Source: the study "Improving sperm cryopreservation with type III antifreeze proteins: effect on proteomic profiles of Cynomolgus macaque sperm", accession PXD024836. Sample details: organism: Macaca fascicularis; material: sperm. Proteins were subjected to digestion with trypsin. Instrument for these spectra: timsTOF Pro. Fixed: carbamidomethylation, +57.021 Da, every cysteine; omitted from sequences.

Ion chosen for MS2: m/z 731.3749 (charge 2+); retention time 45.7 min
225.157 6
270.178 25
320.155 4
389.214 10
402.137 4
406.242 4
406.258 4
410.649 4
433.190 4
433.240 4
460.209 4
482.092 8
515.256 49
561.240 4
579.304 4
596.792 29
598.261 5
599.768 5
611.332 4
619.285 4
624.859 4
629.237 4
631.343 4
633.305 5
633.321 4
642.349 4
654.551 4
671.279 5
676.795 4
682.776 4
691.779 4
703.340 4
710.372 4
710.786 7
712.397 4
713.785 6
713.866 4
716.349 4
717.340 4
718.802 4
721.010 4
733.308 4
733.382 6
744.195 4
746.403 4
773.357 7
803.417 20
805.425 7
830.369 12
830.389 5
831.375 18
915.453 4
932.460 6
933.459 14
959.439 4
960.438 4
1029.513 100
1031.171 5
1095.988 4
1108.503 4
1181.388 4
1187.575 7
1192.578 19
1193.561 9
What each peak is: 633.321 (y5), 746.403 (y6 +L), 803.417 (y7 +G), 932.460 (y8 +E), 1029.513 (y9 +P), 515.256 (y9^2), 1192.578 (y10 +Y), 596.792 (y10^2), 270.178 (b3 +GVL), 433.240 (b4 +Y), 716.349 (b7 +PEG), 915.453 (y8-NH3)
Peptide call: GVLYPEGLELSER - 0.99
Mods: none | Chemical formula: C65H104N16O22 | Theoretical neutral mass: 1460.7511 Da | Precursor mass error: -10.8 ppm | Cleavages seen: 6 of 12 | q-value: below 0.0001 | Neutral mass: 1460.735 Da